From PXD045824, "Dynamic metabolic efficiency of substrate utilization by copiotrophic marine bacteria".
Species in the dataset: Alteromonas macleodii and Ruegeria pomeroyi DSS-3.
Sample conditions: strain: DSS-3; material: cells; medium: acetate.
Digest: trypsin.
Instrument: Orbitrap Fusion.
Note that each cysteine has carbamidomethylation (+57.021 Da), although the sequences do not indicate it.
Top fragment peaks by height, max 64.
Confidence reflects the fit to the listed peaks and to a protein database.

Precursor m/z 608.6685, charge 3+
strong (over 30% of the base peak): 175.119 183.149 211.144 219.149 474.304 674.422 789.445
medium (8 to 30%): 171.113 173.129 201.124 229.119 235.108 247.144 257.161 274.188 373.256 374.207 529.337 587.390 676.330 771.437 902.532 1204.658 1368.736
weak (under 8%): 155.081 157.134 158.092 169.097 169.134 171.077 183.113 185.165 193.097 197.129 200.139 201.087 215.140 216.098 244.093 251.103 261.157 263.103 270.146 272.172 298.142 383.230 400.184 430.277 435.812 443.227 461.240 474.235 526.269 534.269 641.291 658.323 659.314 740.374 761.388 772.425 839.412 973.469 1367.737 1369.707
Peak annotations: 158.092 (y(1)-NH3); 173.129 (SI-CO internal); 175.119 (y(1)); 183.113 (SI-H2O internal); 183.149 (PL-CO internal); 197.129 (IT-H2O internal); 201.124 (SI internal); 211.144 (PL internal); 215.140 (IT internal); 216.098 (TN internal); 219.149 (a(2)); 229.119 (ID internal); 247.144 (b(2)); 251.103 (YS internal); 257.161 (y(2)-NH3); 274.188 (y(2)); 373.256 (y(3)); 374.207 (PLY internal); 461.240 (PLYS internal); 474.304 (y(4)); 587.390 (y(5)); 674.422 (y(6)); 676.330 (PLYSTN internal); 771.437 (y(7)-H2O); 772.425 (y(7)-NH3); 789.445 (y(7)); 902.532 (y(8)); 1204.658 (y(11))
Peptide matches:
  VFPLYSTNIDSITVVR 0.99
PTMs: none
Molecular formula: C84H134N20O25
Calculated monoisotopic mass: 1822.9829 Da
Mass error: +0.4 ppm
Bonds covered: 10 of 15
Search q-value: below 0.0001
Source protein: Large ribosomal subunit protein bL19 (rplS, Q5LNE8)
Location: 76-91
Organism: Ruegeria pomeroyi